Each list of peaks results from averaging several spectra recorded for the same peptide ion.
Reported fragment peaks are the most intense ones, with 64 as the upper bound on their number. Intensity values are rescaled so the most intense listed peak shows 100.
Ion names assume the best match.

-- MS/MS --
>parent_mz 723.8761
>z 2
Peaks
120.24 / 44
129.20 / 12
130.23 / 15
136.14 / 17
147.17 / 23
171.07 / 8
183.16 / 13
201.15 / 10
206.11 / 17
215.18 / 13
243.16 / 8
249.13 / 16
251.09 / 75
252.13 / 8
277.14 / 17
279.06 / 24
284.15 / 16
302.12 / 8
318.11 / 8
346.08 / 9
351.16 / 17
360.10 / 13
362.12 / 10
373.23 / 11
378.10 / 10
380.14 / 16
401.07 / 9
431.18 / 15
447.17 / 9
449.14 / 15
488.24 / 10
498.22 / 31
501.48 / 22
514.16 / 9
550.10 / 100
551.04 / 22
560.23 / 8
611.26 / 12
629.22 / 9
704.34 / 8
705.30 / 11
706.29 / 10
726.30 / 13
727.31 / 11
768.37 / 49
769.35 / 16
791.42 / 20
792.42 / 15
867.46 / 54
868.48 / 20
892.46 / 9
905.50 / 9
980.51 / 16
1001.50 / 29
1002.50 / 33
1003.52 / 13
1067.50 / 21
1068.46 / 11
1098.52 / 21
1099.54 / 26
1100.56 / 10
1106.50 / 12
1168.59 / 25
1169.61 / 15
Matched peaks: {"147.17": "y1", "351.16": "y3", "498.22": "y4", "768.37": "y7", "867.46": "y8", "980.51": "y9", "1067.50": "y10", "1168.59": "y11", "279.06": "b2", "380.14": "b3", "277.14": "y2-NH3", "362.12": "b3-H2O", "449.14": "b4-H2O", "251.09": "a2", "120.24": "immonium F", "769.35": "y7 iso1", "868.48": "y8 iso1", "1068.46": "y10 iso1", "1169.61": "y11 iso1"}
Candidates, best first: {"MFTSIVGNVFGFK": "99%"}
Modifications: none; Formula: C69H103N15O17S; Intensity explained: 42%; Cleavages seen: 8 of 12; Protein: Ribulose bisphosphate carboxylase large chain (rbcL, P00874); Position in protein: 116-128

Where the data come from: Organism(s): Zea mays. The peptide ions were fragmented by HCD. Expect fragment mass errors of up to 0.5 m/z.